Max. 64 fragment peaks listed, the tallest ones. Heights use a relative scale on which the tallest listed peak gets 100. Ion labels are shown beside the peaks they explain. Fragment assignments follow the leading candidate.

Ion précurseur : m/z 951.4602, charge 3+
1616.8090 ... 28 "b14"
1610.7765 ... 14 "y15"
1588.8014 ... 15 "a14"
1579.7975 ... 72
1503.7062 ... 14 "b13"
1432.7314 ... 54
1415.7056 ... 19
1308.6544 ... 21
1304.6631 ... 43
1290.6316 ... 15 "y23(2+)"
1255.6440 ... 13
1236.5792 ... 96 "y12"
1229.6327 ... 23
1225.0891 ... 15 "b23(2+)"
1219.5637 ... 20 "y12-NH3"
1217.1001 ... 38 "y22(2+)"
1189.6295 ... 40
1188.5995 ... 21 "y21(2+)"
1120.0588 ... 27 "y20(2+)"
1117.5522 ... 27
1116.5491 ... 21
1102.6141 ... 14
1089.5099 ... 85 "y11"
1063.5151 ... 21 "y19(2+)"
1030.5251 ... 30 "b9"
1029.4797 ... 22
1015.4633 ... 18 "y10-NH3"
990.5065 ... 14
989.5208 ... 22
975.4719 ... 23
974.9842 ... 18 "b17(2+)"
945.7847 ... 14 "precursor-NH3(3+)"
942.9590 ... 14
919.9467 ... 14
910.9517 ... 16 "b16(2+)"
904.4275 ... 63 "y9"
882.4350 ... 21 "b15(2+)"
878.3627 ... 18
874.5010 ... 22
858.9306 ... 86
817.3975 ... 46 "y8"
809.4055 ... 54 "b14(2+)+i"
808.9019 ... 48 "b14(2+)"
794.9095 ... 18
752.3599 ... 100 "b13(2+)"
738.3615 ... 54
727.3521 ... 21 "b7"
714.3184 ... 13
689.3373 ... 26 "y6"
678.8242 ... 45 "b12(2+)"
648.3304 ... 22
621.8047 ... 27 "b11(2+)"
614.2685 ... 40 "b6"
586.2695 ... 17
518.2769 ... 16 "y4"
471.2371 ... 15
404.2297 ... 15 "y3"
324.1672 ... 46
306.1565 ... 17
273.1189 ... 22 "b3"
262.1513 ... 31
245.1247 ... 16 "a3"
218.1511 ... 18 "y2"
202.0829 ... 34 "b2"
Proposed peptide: [+57.0215]-SGAFGHLFRPDNFIFGQSGAGNNWAK - possible

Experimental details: Origin (species): Homo sapiens. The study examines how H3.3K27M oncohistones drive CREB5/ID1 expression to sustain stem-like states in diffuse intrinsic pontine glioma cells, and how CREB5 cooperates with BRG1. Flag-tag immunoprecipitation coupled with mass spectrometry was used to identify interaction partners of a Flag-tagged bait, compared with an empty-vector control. Conditions of this sample: material: anti-Flag immunoprecipitate from whole-cell lysate; extract: Flag affinity pull-down, SDS-PAGE gel bands. The peptides result from digestion with trypsin. These are HCD spectra acquired on Q Exactive HF.